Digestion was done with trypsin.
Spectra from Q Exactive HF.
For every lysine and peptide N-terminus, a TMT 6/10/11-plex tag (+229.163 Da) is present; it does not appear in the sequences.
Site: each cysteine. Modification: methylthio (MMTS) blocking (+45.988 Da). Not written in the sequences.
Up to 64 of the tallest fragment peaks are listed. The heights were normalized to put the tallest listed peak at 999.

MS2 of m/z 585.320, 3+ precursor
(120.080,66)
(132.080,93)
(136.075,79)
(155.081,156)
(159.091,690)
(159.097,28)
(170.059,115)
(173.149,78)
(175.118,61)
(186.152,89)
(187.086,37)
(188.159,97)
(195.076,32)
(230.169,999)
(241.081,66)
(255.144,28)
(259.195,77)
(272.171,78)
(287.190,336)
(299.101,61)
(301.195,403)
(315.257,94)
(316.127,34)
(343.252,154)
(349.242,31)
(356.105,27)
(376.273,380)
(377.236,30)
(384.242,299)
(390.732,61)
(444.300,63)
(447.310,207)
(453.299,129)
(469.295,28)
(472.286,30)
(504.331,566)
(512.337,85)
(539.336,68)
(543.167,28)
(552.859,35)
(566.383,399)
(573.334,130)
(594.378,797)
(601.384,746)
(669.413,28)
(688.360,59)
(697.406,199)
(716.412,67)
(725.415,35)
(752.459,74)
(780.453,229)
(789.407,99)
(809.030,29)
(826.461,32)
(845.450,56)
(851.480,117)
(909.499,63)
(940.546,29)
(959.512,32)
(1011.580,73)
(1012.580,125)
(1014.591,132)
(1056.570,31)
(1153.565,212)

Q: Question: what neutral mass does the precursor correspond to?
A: The m/z less the proton mass (1.00728), all multiplied by 3, is 1752.938 Da.

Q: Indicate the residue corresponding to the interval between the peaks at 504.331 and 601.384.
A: Between the peaks lies a gap of 97.053, matching proline (P), for which the residue mass is 97.053.

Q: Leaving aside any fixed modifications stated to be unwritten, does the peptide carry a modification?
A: No reportable modification.

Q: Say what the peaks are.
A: 155.08 -> int(PG) | 159.09 -> W immonium | 230.17 -> tag ion | 259.20 -> a1+ | 287.19 -> b1+ | 301.20 -> y4++ | 316.13 -> int(WE) | 376.27 -> y1+ | 384.24 -> b2+ | 447.31 -> y2+ | 453.30 -> a3+ | 504.33 -> y3+ | 566.38 -> a4+ | 594.38 -> b4+ | 601.38 -> y4+ | 716.41 -> y5+ | 752.46 -> a5+ | 780.45 -> b5+ | 845.45 -> y6+ | 909.50 -> b6+ | 1153.57 -> b8+

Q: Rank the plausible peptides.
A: GPPLWEEDPGAK, 99%